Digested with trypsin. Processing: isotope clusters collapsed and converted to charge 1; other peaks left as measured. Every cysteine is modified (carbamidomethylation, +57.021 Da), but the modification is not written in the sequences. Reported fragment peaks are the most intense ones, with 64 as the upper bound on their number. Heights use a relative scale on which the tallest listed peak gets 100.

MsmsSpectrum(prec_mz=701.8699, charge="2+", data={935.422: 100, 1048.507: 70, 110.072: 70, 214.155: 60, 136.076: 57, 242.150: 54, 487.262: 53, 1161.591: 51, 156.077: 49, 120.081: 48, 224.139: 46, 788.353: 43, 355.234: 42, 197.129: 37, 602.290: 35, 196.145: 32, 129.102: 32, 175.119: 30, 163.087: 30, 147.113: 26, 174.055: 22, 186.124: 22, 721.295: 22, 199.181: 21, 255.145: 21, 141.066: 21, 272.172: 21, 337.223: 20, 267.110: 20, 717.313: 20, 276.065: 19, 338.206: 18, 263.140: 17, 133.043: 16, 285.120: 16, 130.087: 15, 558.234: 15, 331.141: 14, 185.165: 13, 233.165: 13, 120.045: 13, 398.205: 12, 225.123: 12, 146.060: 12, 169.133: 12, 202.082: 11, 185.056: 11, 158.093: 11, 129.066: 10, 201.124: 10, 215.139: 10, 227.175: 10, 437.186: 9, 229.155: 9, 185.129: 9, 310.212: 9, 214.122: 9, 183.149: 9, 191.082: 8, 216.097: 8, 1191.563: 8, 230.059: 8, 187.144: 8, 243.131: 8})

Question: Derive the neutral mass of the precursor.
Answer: Evaluating 2 × (m/z − 1.00728) gives 1401.725 Da.

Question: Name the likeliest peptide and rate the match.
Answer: QLIIFADDTNPR
How sure: near certain
Not ruled out: n/a

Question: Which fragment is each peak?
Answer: [(120.08, "imm. F"), (158.09, "y1-NH3"), (175.12, "y1"), (199.18, "int LI-CO"), (214.16, "a2"), (216.10, "int TN"), (224.14, "b2-H2O"), (225.12, "b2-NH3"), (227.18, "int LI"), (242.15, "b2"), (255.15, "y2-NH3"), (272.17, "y2"), (337.22, "b3-H2O"), (338.21, "b3-NH3"), (355.23, "b3"), (487.26, "y4"), (602.29, "y5"), (717.31, "y6"), (788.35, "y7"), (935.42, "y8"), (1048.51, "y9"), (1161.59, "y10")]